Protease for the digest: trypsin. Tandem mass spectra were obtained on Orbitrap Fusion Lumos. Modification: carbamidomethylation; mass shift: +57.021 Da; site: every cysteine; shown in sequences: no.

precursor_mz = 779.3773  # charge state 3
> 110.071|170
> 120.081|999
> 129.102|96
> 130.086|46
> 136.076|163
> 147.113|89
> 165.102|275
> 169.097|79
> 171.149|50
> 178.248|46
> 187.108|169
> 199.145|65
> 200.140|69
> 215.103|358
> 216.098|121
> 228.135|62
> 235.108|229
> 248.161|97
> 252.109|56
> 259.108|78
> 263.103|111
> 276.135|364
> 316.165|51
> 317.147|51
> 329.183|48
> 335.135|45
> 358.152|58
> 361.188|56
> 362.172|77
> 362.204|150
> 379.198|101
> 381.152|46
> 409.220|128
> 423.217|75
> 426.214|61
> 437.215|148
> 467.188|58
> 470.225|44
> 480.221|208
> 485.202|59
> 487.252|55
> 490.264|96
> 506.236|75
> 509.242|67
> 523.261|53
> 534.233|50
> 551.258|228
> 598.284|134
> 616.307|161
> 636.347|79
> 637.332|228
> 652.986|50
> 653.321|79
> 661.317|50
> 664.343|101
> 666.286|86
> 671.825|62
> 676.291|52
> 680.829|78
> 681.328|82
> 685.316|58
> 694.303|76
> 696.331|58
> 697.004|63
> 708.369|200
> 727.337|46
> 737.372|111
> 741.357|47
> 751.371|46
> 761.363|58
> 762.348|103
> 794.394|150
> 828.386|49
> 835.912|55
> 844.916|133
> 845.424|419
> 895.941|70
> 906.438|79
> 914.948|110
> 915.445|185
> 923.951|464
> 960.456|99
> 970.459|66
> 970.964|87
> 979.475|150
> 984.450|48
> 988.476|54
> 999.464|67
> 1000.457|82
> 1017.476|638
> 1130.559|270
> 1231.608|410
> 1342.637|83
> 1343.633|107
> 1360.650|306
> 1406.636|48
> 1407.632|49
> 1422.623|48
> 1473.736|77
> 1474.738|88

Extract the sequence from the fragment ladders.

The neutral mass of the precursor (m/z 779.3773, 3+) is 2335.110 Da.

With water plus a proton (19.018) as the starting point, the y ladder from the C-terminus reads:
y1 147.113: +128.095 = K
y2 248.161: +101.048 = T
y3 362.204: +114.043 = N
y4 490.264: +128.060 = Q
y5 637.332: +147.068 = F
y6 708.369: +71.037 = A
y7 845.424: +137.055 = H
y8 960.456: +115.032 = D
y9 1017.476: +57.020 = G
y10 1130.559: +113.083 = L/I
y11 1231.608: +101.049 = T
y12 1360.650: +129.042 = E
y13 1473.736: +113.086 = L/I
Final y -> MH+: 862.38 = a gap of unknown composition

The b ladder begins at 1.007 (a proton) and is read from the N-terminus:
b2 215.103: +214.096 = tentatively D + V, order unknown
b3 362.172: +147.069 = F

b 362.172 plus y 1473.736 differs from the neutral mass plus two protons by 501.22 = a gap of unknown composition

These singly charged ions give only part of the sequence: [gap 214.096]F[gap 501.22]LETLGDHAFQNTK. Mass does not tell L from I, so L stands for either.

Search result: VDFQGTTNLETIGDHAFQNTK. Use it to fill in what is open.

- VD: calculated 214.095, observed 214.096
- QGTTN: calculated 501.218, observed 501.22
Peptide mass: 2335.108 Da (calculated).

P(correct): 99%
Fragment annotation:
* 147.113 = y1
* 248.161 = y2
* 362.204 = y3
* 490.264 = y4
* 637.332 = y5
* 708.369 = y6
* 845.424 = y7
* 423.217 = y7^2+
* 960.456 = y8
* 1017.476 = y9
* 509.242 = y9^2+
* 1130.559 = y10
* 1231.608 = y11
* 616.307 = y11^2+
* 1360.650 = y12
* 680.829 = y12^2+
* 1473.736 = y13
* 737.372 = y13^2+
* 794.394 = y14^2+
* 844.916 = y15^2+
* 215.103 = b2
* 362.172 = b3
* 129.102 = y1-H2O
* 130.086 = y1-NH3
* 999.464 = y9-H2O
* 1000.457 = y9-NH3
* 1342.637 = y12-H2O
* 1343.633 = y12-NH3
* 671.825 = y12-H2O^2+
* 835.912 = y15-H2O^2+
* 914.948 = y17-H2O^2+
* 915.445 = y17-NH3^2+
* 979.475 = y18-NH3^2+
* 187.108 = a2
* 200.140 = int. NL-CO
* 216.098 = int. TN
* 228.135 = int. NL
* 235.108 = int. DF-CO
* 263.103 = int. DF
* 276.135 = int. FQ
* 317.147 = int. TTN
* 329.183 = int. TNL
* 381.152 = int. GDHA
* 110.071 = imm(H)
* 120.081 = imm(F)
* 681.328 = y12^2+ M+1
* 1474.738 = y13 M+1